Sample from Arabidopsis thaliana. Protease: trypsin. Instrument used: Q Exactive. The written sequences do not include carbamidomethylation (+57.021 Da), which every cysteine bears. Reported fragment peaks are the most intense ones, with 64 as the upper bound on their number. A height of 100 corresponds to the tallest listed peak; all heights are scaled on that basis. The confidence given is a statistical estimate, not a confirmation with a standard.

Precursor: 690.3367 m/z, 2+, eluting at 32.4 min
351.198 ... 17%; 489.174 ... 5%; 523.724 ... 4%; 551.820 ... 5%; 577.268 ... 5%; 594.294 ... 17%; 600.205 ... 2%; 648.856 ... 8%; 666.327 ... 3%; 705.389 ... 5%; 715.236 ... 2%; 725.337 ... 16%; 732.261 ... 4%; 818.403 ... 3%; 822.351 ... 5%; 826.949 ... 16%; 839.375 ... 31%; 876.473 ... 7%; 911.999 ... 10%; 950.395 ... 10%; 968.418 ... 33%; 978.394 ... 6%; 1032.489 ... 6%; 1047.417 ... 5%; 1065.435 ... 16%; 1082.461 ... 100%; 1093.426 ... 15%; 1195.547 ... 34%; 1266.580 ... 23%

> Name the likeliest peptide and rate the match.
IAINENMNEFGK (firm, 99%)

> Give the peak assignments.
577.268	y5-NH3
594.294	y5
725.337	y6
822.351	y7-NH3
839.375	y7
968.418	y8
1065.435	y9-NH3
1082.461	y9
1195.547	y10
1266.580	y11

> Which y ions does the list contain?
y5, y6, y7, y8, y9, y10 and y11.

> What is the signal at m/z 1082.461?
For m/z 1082.461, the assignment is y9: the last 9 residues (NENMNEFGK), charge 1+.

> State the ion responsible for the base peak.
Identity of m/z 1082.461: y9 - the last 9 residues (NENMNEFGK), charge 1+.

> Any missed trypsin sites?
No site was missed.